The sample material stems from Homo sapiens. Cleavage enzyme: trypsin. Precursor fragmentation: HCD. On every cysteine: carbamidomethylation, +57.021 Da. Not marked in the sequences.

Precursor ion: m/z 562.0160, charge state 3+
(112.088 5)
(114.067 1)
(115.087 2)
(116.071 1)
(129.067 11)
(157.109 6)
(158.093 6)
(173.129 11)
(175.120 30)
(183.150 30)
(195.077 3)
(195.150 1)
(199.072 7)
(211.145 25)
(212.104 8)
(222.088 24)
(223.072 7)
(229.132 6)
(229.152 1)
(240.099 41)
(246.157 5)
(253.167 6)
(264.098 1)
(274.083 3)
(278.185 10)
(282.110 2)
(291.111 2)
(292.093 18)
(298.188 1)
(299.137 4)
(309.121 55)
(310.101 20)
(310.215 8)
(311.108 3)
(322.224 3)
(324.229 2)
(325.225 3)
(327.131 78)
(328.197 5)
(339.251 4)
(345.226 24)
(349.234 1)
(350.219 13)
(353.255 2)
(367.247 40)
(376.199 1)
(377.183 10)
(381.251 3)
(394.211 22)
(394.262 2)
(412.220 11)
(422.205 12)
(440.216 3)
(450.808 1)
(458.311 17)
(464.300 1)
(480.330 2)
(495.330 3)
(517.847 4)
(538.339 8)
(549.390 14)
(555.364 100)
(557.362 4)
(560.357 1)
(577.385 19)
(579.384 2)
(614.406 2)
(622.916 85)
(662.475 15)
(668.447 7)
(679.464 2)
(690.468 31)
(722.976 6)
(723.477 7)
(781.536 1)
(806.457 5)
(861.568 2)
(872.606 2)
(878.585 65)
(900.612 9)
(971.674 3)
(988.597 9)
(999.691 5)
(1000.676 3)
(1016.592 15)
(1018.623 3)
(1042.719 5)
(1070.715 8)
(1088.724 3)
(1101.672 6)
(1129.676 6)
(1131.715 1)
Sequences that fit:
#1 [Gln->pyro-Glu]-QQSLPLRPIIPLVAR - 99%
Chemical formula: C78H134N22O19
Calculated monoisotopic mass: 1683.0196 Da
Backbone bonds with an ion: 12 of 14
Species: Homo sapiens
Residues whose order the peaks leave open: Q1-Q2, P5-L6
Peak labels: {"y1": 175.12, "y2": 246.16, "y3": 345.23, "y4": 458.31, "y5": 555.36, "y5^2": 278.19, "y6": 668.45, "y7": 781.54, "y8": 878.59, "y9^2": 517.85, "y11^2": 622.92, "y12^2": 679.46, "y13^2": 722.98, "b2": 240.10, "b3": 327.13, "b4": 440.22, "b7": 806.46, "b9": 1016.59, "b10": 1129.68, "y1-H2O": 157.11, "y1-NH3": 158.09, "y2-NH3": 229.13, "y3-NH3": 328.20, "y5-NH3": 538.34, "y11-NH3^2": 614.41, "b2-H2O": 222.09, "b2-NH3": 223.07, "b3-H2O": 309.12, "b3-NH3": 310.10, "b4-H2O": 422.21, "a2": 212.10, "a3": 299.14, "a4": 412.22, "a9": 988.60, "internal LP-CO": 183.15, "internal LP": 211.15, "internal PLV": 310.22, "internal LPL": 324.23, "internal PLR": 367.25, "internal PLVA": 381.25, "internal PLRP": 464.30, "internal LPLR": 480.33, "internal PLRPI": 577.39, "internal PLRPII": 690.47, "immonium R-NH3": 112.09, "y13^2 iso1": 723.48}